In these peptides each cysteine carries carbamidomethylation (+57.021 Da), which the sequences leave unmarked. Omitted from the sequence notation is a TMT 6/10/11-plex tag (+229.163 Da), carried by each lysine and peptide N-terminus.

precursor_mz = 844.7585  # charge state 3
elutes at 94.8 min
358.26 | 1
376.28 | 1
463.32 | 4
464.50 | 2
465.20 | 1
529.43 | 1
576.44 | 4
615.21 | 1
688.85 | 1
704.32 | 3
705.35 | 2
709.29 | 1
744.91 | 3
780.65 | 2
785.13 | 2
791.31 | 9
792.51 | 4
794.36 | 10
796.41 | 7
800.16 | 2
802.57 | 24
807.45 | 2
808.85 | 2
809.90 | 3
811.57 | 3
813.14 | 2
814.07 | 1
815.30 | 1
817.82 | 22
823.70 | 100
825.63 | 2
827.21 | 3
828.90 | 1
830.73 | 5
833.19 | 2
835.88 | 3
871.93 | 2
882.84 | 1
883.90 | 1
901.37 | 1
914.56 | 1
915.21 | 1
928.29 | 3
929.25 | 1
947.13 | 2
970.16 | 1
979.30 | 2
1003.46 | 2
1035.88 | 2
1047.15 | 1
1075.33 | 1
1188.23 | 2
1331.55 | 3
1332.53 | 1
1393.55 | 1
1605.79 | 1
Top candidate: FGQM(ox)LGSNM(ox)TEFHSQISK 0.90
Modified residues: oxidation on M4 and oxidation on M9; Formula: C104[13C]8H176N26[15N]2O34S2; Calculated monoisotopic mass: 2531.2554 Da; Precursor mass error: -0.7 ppm; Matched intensity: 22%; Bond coverage: 6 of 17; Protein: Cytoplasmic dynein 1 heavy chain 1 (DYNC1H1, Q14204); Residues: 1131-1148; Observed mass: 2531.254 Da; Order not fixed by the main ion series: F1-G6, S7-F12, S17-K18
Fragment annotation: y2 (463.32), y2 isotope (464.50), y3 (576.44), y4 (704.32), y4 isotope (705.35), y5 (791.31), y5 isotope (792.51), b12++ (802.57), y12++ (827.21), y6 (928.29), y6 isotope (929.25), b16++ (1035.88)

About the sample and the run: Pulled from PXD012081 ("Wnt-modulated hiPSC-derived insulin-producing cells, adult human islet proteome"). Species sampled: Homo sapiens. Cells and islets lysed, FASP digestion, TMT 11-plex labelling, offline basic pH reversed-phase fractionation into 12 fractions; nanoLC (Accucore C18, 2.5 h gradient) on Orbitrap Fusion with multi-notch SPS-MS3 quantification. The sample: run type: fraction series; material: hiPSC-derived pancreatic endocrine cells and adult pancreatic islets (mixed in TMT pool); extract: basic pH reversed-phase peptide fraction. The proteins underwent trypsin digestion. Note that the data were acquired on Orbitrap Fusion with CID fragmentation. Fragment m/z values are accurate only to about 0.5.